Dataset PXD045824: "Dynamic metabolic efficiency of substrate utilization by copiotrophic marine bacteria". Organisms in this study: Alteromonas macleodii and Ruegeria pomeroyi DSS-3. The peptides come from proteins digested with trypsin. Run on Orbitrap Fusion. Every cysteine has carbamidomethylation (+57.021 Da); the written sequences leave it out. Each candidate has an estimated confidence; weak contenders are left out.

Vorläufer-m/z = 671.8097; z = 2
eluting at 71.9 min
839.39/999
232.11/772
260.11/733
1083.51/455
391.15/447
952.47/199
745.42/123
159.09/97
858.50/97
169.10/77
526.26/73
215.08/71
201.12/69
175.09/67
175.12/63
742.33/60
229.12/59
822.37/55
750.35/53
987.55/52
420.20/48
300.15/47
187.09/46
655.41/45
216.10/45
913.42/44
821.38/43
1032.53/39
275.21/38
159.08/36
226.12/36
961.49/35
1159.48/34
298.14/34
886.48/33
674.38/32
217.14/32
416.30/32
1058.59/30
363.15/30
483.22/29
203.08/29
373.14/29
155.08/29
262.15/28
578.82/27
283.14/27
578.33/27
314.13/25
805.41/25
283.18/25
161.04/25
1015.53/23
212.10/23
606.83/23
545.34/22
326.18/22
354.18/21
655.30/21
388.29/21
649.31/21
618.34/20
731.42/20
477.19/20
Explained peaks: 175.12 y1 | 262.15 y2 | 526.26 y4 | 655.30 y5 | 742.33 y6 | 839.39 y7 | 420.20 y7++ | 952.47 y8 | 1083.51 y9 | 260.11 b2 | 391.15 b3 | 821.38 y7-H2O | 822.37 y7-NH3 | 373.14 b3-H2O | 232.11 a2 | 363.15 a3 | 314.13 int PSE | 477.19 int PSEY
Potential peptides:
1. CVMLPSEYTSR	0.99
Elemental formula: C56H91N15O19S2; Calculated mass: 1341.6057 Da; Precursor error: -0.6 ppm; Share of listed intensity explained: 69%; Bond coverage: 8 of 10; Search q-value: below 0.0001; Protein: Glutamine-dependent NAD(+) synthetase (nadE, Q5LWB6); Taxon: Ruegeria pomeroyi; Residues whose order the peaks leave open: C1-V2, Y8-T9
Likely interfering peptide: AGGPAEIAEELRK (2+, m/z 670.86): 283.14 b4 | 354.18 b5 | 416.30 y3 | 483.22 b6 | 545.34 y4 | 674.38 y5 | 745.42 y6 | 858.50 y7 | 987.55 y8 | 1058.59 y9